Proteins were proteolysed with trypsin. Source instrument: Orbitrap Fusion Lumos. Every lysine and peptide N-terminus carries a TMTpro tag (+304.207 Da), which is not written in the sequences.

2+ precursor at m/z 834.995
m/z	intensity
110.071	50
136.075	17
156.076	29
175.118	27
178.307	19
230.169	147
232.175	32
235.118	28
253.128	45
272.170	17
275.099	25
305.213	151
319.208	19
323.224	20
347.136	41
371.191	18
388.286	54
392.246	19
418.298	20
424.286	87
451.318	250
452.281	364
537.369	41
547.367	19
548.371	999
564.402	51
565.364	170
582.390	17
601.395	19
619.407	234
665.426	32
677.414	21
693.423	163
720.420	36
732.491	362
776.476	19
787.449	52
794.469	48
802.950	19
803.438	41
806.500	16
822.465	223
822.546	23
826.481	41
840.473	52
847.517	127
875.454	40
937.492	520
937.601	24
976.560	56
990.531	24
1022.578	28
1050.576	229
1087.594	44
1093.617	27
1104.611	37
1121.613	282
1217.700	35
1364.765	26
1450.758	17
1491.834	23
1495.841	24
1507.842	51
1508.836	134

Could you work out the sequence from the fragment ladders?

The neutral mass of the precursor (m/z 834.995, 2+) is 1667.975 Da.

Reading the y ions from the C-terminus, with water plus a proton (19.018) as the start:
y1 451.318: +432.300 = K(+304.21)
y2 548.371: +97.053 = P
y3 619.407: +71.036 = A
y4 732.491: +113.084 = L/I
y5 847.517: +115.026 = possibly D
y6 976.560: +129.043 = E
y7 1104.611: +128.051 = Q
y8 1217.700: +113.089 = L/I
From the final y ion to the full peptide (MH+): 451.28 = F with the terminal +304.21

Starting from a proton (1.007), the b series reads from the N-terminus:
b1 452.281: +451.274 = F with the terminal +304.21
b2 565.364: +113.083 = L/I
b3 693.423: +128.059 = Q
b4 822.465: +129.042 = E
b5 937.492: +115.027 = possibly D
b6 1050.576: +113.084 = L/I
b7 1121.613: +71.037 = A
Last b ion to MH+ minus water: 529.36 = a gap (could be K(+304.21) + P, in either order)

That gives FLQE[115.027]LAPK; these steps do not settle the rest. Leu and Ile weigh the same, so both are written L.

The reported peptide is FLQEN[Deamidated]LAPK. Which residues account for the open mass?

115.027: N[Deamidated], 115.027 by calculation
Total: 1667.974 Da calculated, 1667.975 Da from the precursor.

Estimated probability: 0.99
Ions assigned: 305.213 tag ion, 371.191 int LQE, 424.286 a1, 451.318 y1, 452.281 b1, 537.369 a2, 548.371 y2, 565.364 b2, 601.395 y3-H2O, 619.407 y3, 665.426 a3, 693.423 b3, 732.491 y4, 794.469 a4, 822.465 b4, 826.481 precursor-NH3^2+, 847.517 y5, 937.492 b5, 976.560 y6, 1022.578 a6, 1050.576 b6, 1087.594 y7-NH3, 1093.617 a7, 1104.611 y7, 1121.613 b7, 1217.700 y8